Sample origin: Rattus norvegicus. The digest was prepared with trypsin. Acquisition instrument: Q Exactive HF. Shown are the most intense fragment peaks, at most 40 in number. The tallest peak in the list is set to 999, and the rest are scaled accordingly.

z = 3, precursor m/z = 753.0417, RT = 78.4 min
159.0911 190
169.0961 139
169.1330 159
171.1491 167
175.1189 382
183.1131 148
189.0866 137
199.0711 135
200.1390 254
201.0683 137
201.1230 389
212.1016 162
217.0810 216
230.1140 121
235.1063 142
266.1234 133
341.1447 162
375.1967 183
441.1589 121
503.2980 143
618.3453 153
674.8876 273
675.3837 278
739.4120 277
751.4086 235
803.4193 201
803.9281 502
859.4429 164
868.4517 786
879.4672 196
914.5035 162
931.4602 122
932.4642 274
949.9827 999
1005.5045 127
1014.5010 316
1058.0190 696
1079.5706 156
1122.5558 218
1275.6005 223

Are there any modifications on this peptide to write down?
No modification to report.

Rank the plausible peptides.
AASEYEEEIRSLQSTFQLR (prob. 99%)

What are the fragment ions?
175.1189,y1
183.1131,internal SL-H2O
189.0866,internal ST
199.0711,internal SE-H2O
201.1230,internal SL
212.1016,b3-H2O
217.0810,internal SE
230.1140,b3
341.1447,b4-H2O
618.3453,y10^2
674.8876,y11^2
675.3837,y11^2 13C
739.4120,y12^2
751.4086,y6
803.9281,y13^2
859.4429,y14-H2O^2
868.4517,y14^2
879.4672,y7
949.9827,y15^2
1005.5045,y16-H2O^2
1014.5010,y16^2
1058.0190,y17^2

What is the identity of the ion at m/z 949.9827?
m/z 949.9827 is labelled y15^2, which refers to the last 15 residues (YEEEIRSLQSTFQLR), charge 2+.

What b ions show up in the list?
b3.

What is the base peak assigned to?
For m/z 949.9827, the assignment is y15^2: the last 15 residues (YEEEIRSLQSTFQLR), charge 2+.

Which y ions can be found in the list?
y1, y6, y7, y10, y11, y12, y13, y14, y15, y16 and y17.